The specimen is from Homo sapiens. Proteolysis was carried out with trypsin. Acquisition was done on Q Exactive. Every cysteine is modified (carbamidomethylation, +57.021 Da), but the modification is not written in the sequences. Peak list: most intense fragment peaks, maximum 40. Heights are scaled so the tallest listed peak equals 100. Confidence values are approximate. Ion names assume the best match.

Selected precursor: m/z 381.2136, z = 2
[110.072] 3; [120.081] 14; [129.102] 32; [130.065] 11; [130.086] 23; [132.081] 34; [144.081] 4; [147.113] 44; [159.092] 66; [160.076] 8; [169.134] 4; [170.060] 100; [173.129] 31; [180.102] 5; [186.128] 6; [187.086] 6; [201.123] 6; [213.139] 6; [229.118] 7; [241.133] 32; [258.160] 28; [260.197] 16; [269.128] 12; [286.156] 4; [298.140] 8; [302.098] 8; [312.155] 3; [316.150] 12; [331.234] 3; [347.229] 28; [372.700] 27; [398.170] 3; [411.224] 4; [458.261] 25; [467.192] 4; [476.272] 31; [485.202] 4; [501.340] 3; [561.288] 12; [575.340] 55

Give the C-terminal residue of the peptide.
Lysine, written K.

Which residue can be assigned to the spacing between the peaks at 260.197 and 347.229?
Delta = 87.032; match: serine (S) (residue mass 87.032).

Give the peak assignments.
y1-H2O at 129.102; y1-NH3 at 130.086; y1 at 147.113; y2 at 260.197; y3 at 347.229; prec-NH3^2+ at 372.700; b4-NH3 at 398.170; b5-NH3 at 485.202

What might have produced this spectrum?
KGNDSLK 90%

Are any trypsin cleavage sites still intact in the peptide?
1, namely after K1.

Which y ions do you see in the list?
y1, y2 and y3.

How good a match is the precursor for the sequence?
Since the calculated m/z is 381.2112, the error works out to +6.2 ppm.

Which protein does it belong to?
Gamma-aminobutyric acid receptor subunit rho-1 (GABRR1, P24046), residues 232 to 238.